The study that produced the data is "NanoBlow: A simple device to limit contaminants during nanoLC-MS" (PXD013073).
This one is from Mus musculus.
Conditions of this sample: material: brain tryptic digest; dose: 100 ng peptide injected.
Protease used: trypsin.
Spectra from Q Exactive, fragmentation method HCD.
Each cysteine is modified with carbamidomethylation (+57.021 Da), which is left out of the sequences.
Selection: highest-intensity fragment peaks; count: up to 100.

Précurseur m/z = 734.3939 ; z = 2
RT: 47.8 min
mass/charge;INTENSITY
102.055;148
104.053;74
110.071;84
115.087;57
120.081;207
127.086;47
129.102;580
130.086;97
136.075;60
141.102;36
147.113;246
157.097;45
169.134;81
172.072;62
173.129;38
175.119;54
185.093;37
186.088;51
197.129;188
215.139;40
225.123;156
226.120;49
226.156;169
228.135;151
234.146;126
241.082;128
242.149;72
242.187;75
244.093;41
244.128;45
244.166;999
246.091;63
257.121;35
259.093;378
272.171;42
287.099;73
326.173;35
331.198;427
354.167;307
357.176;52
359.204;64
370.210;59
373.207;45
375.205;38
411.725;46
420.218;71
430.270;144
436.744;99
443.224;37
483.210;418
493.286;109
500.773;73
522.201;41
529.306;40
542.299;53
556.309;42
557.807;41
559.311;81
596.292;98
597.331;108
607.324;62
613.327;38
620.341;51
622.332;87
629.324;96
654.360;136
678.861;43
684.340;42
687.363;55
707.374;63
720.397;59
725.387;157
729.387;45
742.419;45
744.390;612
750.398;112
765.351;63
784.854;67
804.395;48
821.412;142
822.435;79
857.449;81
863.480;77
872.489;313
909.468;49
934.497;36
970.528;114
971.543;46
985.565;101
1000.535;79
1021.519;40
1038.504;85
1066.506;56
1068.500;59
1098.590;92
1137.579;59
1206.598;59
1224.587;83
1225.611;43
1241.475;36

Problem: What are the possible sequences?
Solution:
* [Gln->pyro-Glu]-QIEELKGQEVSPK (almost certain, 99%)

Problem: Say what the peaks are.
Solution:
y_1	147.113
y_2	244.166
y_3	331.198
y_4	430.270
y_5	559.311
y_6	687.363
y_7	744.390
y_8	872.489
y_8^2	436.744
y_9	985.565
y_9^2	493.286
y_10^2	557.807
y_11^2	622.332
y_12^2	678.861
b_2	225.123
b_3	354.167
b_4	483.210
b_5	596.292
b_8	909.468
b_9	1038.504
b_10	1137.579
y_1-H2O	129.102
y_1-NH3	130.086
y_2-H2O	226.156
y_11-H2O^2	613.327
b_11-H2O	1206.598
a_2	197.129
a_3	326.173
precursor-H2O^2	725.387
internal-SP	185.093
internal-GQ	186.088
internal-EE-H2O	241.082
internal-LK	242.187
internal-EE	259.093
internal-QEV	357.176
internal-KGQE	443.224
immonium E	102.055
Another precursor seems to contribute: GVSGDREENSFSLNSSISSAR (3+), giving b_2 157.097, y_1 175.119, b_3 244.128, y_4 420.218, y_6 620.341, y_8 821.412, y_9 934.497